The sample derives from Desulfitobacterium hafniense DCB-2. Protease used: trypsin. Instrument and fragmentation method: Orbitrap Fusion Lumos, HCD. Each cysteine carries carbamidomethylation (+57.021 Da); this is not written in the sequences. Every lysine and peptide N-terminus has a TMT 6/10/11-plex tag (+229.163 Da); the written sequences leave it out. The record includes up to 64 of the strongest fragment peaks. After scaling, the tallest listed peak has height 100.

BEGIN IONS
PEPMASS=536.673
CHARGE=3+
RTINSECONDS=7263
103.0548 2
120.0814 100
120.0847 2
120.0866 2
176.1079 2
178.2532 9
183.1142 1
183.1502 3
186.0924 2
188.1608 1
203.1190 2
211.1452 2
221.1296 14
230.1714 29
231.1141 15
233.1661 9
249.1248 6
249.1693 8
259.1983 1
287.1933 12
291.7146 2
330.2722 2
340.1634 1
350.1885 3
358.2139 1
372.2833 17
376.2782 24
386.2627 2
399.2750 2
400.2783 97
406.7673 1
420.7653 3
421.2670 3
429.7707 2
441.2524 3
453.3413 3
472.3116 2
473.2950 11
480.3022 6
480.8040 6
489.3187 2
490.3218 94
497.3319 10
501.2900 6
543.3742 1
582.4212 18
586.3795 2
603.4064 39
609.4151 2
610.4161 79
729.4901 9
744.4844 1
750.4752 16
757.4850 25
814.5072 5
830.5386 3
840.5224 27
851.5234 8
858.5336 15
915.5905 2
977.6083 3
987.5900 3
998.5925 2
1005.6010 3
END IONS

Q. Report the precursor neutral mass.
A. From (m/z − 1.00728) × 3 we get 1606.997 Da.

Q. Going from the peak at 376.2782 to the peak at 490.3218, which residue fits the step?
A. That is a gap of 114.0436, so it matches asparagine (N) (residue mass 114.0429).

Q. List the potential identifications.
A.
#1 GIPIFTFINK, confident, 99%

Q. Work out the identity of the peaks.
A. 120.0814 imm F, 400.2783 b2, 490.3218 y2, 610.4161 b4, 603.4064 y3, 230.1714 tag ion, 840.5224 b6-18, 757.4850 b5, 376.2782 y1, 582.4212 a4, 372.2833 a2, 750.4752 y4, 858.5336 b6, 231.1141 internal FT-18, 221.1296 internal FT-28, 287.1933 b1, 473.2950 y2-17, 497.3319 b3, 729.4901 a5, 851.5234 y5, 249.1248 internal FT, 183.1502 internal IP-28, 830.5386 a6, 1005.6010 b7, 977.6083 a7, 987.5900 b7-18, 586.3795 y3-17, 211.1452 internal IP, 998.5925 y6, 472.3116 y2-18, 259.1983 a1, 358.2139 internal PIF

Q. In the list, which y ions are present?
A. y1, y2, y3, y4, y5 and y6.

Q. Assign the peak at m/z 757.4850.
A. You are looking at b5 at m/z 757.4850, which corresponds to the first 5 residues (GIPIF), charge 1+.

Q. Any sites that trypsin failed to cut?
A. No, none.